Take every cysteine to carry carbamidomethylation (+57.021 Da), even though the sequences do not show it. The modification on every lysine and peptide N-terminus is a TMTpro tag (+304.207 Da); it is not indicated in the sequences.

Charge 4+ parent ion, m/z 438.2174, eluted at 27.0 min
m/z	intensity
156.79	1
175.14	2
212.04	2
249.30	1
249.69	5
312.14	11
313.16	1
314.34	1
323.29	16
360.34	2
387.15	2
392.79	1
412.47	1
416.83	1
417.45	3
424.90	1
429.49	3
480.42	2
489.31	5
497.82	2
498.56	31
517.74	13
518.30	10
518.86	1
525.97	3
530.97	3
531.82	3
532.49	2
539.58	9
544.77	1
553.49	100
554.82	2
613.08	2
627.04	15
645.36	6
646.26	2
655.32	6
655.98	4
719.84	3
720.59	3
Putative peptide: REEEEGAFGEHR [almost certain, 99%]
Monoisotopic mass: 1748.8403 Da
Mass error: +0.1 ppm
Share of listed intensity explained: 73%
Bonds covered: 7 of 11
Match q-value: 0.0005
From protein: Microtubule-associated protein 2 (Map2, P20357)
Protein positions: 51-62
Organism: Mus musculus
Precursor neutral mass: 1748.840 Da
Order not shown by the fragments: R1-E5
Peak labels: 175.14: y1 | 312.14: y2 | 498.56: y4 | 249.69: y4(2+) | 323.29: y5(2+) | 489.31: b5(2+) | 517.74: b6(2+) | 553.49: b7(2+) | 627.04: b8(2+) | 655.32: b9(2+) | 719.84: b10(2+)

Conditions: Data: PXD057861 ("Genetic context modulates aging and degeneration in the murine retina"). Sampled organism(s): Mus musculus. Sample conditions: material: retina; mixed conditions: nine mouse strains at 4, 12 and 18 months, both sexes, plus pooled carrier channel. The protease used was trypsin. Instrument and fragmentation method: Orbitrap Eclipse, CID. Expect fragment mass errors of up to 0.5 m/z.